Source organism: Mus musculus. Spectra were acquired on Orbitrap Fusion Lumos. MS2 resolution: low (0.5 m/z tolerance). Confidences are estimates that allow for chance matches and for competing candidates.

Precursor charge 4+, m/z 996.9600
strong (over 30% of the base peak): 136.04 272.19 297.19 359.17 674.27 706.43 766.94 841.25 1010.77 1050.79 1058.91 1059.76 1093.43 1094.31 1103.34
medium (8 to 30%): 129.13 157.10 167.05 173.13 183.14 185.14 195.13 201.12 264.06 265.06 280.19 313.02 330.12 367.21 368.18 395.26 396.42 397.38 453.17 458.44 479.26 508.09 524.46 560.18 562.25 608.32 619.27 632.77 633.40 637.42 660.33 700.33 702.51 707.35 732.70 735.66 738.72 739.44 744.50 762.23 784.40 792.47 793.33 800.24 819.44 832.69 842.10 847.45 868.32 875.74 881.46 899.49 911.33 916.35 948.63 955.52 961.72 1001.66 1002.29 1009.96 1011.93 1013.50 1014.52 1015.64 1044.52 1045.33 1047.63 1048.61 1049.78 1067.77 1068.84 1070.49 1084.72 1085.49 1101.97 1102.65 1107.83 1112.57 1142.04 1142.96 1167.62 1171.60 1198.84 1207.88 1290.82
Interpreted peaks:
* 167.05 = b2-H2O
* 185.14 = b2
* 272.19 = y2
* 524.46 = y10^2
* 660.33 = b6-H3PO4
* 674.27 = y19^3
* 706.43 = y20^3
* 792.47 = y7
* 841.25 = y16^2
* 961.72 = y19-H3PO4^2
* 1010.77 = y19^2
* 1047.63 = y10
* 1048.61 = y10 isotope
* 1058.91 = y20^2
* 1112.57 = b10-H3PO4
Match: IAKT(+79.97)PS(+79.97)PPEEPSPLPS(+79.97)PTAS(+79.97)PNHTLAPASPAPVRPR, probability 50% or IAKT(+79.97)PS(+79.97)PPEEPS(+79.97)PLPSPTAS(+79.97)PNHTLAPASPAPVRPR, probability 20% or IAKTPS(+79.97)PPEEPS(+79.97)PLPS(+79.97)PTAS(+79.97)PNHTLAPASPAPVRPR, probability 15% or IAKT(+79.97)PSPPEEPS(+79.97)PLPS(+79.97)PTAS(+79.97)PNHTLAPASPAPVRPR, probability 10%
Species: Mus musculus; Observed mass: 3983.811 Da